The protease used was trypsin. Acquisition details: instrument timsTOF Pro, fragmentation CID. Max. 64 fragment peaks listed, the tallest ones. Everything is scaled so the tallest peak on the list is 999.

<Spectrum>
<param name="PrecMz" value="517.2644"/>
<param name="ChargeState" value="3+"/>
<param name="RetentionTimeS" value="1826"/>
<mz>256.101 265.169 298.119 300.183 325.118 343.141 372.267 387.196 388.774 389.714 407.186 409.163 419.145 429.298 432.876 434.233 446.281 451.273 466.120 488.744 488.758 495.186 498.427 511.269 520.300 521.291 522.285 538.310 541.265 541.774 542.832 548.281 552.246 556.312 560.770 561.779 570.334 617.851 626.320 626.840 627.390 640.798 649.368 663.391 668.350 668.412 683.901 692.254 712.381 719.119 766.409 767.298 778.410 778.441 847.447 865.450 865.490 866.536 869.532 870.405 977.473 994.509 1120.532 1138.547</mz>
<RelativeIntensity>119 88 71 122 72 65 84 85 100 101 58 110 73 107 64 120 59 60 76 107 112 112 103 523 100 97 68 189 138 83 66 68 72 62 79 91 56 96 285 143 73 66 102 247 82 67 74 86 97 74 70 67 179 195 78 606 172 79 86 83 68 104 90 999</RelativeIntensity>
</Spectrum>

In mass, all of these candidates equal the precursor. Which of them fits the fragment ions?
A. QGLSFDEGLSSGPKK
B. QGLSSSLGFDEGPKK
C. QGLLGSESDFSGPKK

Candidate C. Number of matched b and y ions: 2 for A, 2 for B and 9 for C.

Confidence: 0.99
Annotated peaks:
y3	372.27
y7(2+)	389.71
internal SESD	419.15
b5-H2O	451.27
y9-H2O(2+)	488.74
p-H2O(3+)	511.27
b6-H2O	538.31
y10(2+)	541.27
b6	556.31
y11-H2O(2+)	560.77
y12(2+)	626.32
y6	663.39
y7	778.41
y8-H2O	847.45
y8	865.45
b9-NH3	870.41
y9-NH3	977.47
y9	994.51
y11-H2O	1120.53
y11	1138.55